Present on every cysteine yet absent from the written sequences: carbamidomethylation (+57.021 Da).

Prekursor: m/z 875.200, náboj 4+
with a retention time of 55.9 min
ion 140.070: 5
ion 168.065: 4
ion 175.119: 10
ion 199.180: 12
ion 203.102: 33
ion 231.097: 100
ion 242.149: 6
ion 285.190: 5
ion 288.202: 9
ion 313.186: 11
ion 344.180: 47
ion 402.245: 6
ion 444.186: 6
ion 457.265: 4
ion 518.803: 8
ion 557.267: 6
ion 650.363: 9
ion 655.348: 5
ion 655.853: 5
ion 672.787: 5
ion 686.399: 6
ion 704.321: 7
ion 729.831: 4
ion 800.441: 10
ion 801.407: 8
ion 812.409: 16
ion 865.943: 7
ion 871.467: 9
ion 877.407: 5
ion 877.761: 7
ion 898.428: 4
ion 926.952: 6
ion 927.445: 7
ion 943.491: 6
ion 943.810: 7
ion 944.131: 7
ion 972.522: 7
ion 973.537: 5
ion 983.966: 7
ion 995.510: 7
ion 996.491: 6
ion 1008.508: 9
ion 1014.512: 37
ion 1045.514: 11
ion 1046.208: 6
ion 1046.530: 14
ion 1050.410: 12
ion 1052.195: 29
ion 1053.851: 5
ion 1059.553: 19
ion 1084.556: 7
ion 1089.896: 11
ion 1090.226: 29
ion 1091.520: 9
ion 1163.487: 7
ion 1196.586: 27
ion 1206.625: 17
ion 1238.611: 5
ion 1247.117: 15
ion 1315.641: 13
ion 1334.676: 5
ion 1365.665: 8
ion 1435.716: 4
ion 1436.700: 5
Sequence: TEIIGGVVVHTPISQNGGDGQEGSEPGSHTILRR, 90%
Chemical formula: C147H241N47O52
Calculated monoisotopic mass: 3496.7659 Da
Bond coverage: 16 of 33
Source protein: Pleckstrin homology domain-containing family A member 2 (PLEKHA2, Q9HB19)
Location: 148-181
Protein's organism: Homo sapiens
What each peak is: 175.12 -> y1, 203.10 -> a2, 231.10 -> b2, 313.19 -> internal GGVV, 344.18 -> b3, 457.27 -> b4, 518.80 -> y9^2, 655.35 -> y12^2, 655.85 -> y12^2 13C, 812.41 -> y15^2, 871.47 -> b18-18^2, 898.43 -> y17^2, 926.95 -> y18^2, 943.49 -> y27^3, 983.97 -> y19^2, 995.51 -> y29^3, 1014.51 -> y30^3, 1052.20 -> y31^3, 1089.90 -> y32^3, 1090.23 -> y32^3 13C, 1091.52 -> y21^2, 1196.59 -> y23^2, 1238.61 -> y24-17^2, 1247.12 -> y24^2, 1315.64 -> y25^2

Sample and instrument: Source species: Homo sapiens. Conditions of this sample: extract: whole proteome; method: triplex SILAC (light/medium/heavy), basic reversed-phase fractionation, Q Exactive; silac mix: light lenalidomide 1 uM, medium lenalidomide 10 uM, heavy DMSO; fraction: 09. Protein digestion was performed with trypsin. The experiment used HCD for fragmentation.